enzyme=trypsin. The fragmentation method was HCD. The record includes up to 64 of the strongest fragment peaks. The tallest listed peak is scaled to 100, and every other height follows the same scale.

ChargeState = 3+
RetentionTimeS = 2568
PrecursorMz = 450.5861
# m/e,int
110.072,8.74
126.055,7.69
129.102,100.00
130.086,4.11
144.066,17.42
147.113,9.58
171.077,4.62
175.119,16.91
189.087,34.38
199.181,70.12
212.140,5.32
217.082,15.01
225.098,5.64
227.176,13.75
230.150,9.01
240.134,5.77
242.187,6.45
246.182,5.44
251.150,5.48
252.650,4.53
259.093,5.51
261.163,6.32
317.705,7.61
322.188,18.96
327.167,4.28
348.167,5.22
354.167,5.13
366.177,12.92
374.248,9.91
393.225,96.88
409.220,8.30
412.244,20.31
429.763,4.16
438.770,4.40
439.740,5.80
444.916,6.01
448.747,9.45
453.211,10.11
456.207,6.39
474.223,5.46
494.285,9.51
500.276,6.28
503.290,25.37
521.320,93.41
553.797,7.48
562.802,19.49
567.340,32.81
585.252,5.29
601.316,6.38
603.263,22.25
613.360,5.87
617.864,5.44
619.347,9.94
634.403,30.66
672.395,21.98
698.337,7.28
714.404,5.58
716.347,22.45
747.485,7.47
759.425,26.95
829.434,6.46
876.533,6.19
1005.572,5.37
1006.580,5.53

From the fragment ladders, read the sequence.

The precursor at m/z 450.5861 with charge 3+ has a neutral mass of 1348.736 Da.

Stepping through the y ions from the C-terminus, beginning from water plus a proton (19.018):
y1 175.119: +156.101 = R
y2 322.188: +147.069 = F
y3 393.225: +71.037 = A
y4 521.320: +128.095 = K
y5 634.403: +113.083 = L/I
y6 747.485: +113.082 = L/I
y7 876.533: +129.048 = E
y8 1005.572: +129.039 = E
The whole peptide (MH+) lies 344.17 above the last y ion, matching a stretch of undetermined residues

Reading the b ions from the N-terminus, with a proton (1.007) as the start:
b2 217.082: +216.075 = a mass that would fit D + T, or E + S
b4 474.223: +257.141 = a mass that would fit E + K, or R + T
b5 603.263: +129.040 = E
b6 716.347: +113.084 = L/I
b7 829.434: +113.087 = L/I

Between the cleavages of b 217.082 and y 1005.572, by the precursor mass: 128.10 = K

These steps get as far as [216.075]KEELLKAFR, leaving the gaps open. Leu and Ile weigh the same, so both are written L.

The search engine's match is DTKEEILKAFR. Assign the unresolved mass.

216.075: DT, 216.075 by calculation
Its calculated mass is 1348.735 Da, and the precursor gives 1348.736.

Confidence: 99%
Fragment matches:
393.225,y3
521.320,y4
199.181,internal-IL-CO
189.087,a2
567.340,y9++
634.403,y5
503.290,y8++
716.347,b6
603.263,b5
412.244,y10+++
322.188,y2
175.119,y1
217.082,b2
227.176,internal-IL
374.248,y6++
494.285,y8-H2O++
230.150,internal-TK
317.705,y5++
747.485,y6
698.337,b6-H2O
829.434,b7
242.187,internal-LK
456.207,b4-H2O
261.163,y4++
500.276,internal-KEEI
876.533,y7
444.916,prec-NH3+++
1006.580,y8 13C
259.093,internal-EE
474.223,b4
617.864,y10++
1005.572,y8
212.140,internal-TK-H2O
585.252,b5-H2O
252.650,y4-NH3++
438.770,y7++
327.167,b3-H2O
429.763,y7-H2O++